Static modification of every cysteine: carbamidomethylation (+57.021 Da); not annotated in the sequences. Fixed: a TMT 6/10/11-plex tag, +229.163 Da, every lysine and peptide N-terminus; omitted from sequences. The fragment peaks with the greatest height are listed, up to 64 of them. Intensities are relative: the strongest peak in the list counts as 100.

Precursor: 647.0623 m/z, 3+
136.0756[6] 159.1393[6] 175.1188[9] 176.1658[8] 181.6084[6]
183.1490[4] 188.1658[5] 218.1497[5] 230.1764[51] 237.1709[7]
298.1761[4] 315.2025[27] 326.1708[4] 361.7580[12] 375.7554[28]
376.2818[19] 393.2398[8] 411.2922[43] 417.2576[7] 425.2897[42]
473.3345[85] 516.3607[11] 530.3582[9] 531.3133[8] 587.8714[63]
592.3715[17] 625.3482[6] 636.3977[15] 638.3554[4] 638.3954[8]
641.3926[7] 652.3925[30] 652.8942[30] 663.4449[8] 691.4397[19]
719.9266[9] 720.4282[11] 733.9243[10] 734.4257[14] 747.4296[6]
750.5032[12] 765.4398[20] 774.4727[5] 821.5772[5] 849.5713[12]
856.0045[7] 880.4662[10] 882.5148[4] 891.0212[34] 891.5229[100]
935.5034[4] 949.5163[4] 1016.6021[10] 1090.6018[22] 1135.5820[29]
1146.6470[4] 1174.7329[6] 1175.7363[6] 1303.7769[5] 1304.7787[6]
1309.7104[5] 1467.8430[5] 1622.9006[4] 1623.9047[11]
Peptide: YKVPLDEYPK (confidence 99%)
Chemical formula: C84[13C]12H150N15[15N]3O23
Calculated monoisotopic mass: 1938.1435 Da
Intensity explained: 48%
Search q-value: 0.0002
Organism: Escherichia coli
Measured neutral mass: 1938.165 Da
Ion assignments:
y1 376.2818
y2 473.3345
y2²⁺ 237.1709
y3 636.3977
y4 765.4398
y5 880.4662
y7 1090.6018
b1 393.2398
b2 750.5032
b2²⁺ 375.7554
b3 849.5713
b3²⁺ 425.2897
b5²⁺ 530.3582
b6 1174.7329
b6²⁺ 587.8714
b7 1303.7769
b7²⁺ 652.3925
b8²⁺ 733.9243
y4-H2O 747.4296
a3 821.5772
parent-NH3³⁺ 641.3926
imm(Y) 136.0756
b7²⁺ iso1 652.8942
b8²⁺ iso1 734.4257
b6 iso1 1175.7363
b7 iso1 1304.7787

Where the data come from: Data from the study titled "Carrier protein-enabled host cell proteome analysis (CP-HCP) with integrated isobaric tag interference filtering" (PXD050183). Derived from Escherichia coli. The sample: strain: DH5-alpha; material: cell lysate digest; medium: LB broth. The protein sample was treated with trypsin for digestion. Data were collected with HCD fragmentation on Orbitrap Fusion.